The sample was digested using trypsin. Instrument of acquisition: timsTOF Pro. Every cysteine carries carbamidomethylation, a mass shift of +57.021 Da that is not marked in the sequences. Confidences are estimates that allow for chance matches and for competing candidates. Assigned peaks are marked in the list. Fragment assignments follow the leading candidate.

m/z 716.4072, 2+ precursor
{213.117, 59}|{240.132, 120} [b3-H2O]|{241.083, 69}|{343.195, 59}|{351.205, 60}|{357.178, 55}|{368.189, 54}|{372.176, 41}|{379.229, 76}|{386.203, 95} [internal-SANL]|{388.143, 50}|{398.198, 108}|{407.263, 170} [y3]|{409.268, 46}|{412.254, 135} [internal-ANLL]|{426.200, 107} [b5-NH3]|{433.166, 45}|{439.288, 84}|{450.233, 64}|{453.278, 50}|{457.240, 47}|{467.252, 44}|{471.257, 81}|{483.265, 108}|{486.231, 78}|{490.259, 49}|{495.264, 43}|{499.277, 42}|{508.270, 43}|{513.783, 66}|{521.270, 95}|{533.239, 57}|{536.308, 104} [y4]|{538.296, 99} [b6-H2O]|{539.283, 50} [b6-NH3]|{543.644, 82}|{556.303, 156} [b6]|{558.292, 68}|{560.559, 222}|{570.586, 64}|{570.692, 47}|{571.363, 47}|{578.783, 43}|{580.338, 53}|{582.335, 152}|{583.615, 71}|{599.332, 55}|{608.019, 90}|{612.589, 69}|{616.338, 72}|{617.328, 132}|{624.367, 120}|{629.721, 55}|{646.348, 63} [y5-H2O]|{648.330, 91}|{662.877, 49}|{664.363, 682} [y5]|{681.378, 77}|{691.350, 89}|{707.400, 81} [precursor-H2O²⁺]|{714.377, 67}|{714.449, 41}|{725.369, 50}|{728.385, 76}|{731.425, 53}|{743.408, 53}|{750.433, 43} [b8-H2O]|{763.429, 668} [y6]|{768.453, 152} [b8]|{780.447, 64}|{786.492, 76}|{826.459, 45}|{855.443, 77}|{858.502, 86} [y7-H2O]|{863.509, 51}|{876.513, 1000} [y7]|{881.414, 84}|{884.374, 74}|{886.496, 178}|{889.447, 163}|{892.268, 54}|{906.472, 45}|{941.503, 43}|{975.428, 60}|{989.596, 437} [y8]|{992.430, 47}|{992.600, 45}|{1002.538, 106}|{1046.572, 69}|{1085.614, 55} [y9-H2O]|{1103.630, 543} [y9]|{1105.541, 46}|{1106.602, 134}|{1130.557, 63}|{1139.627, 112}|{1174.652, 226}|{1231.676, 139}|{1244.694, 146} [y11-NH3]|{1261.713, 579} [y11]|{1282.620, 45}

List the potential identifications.
AVSANLLVQEFIK (0.99)

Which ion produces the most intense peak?
That peak, m/z 876.513, is y7: the last 7 residues (LVQEFIK), charge 1+.

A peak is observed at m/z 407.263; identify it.
m/z 407.263 is assigned as y3, that is, the last 3 residues (FIK), charge 1+.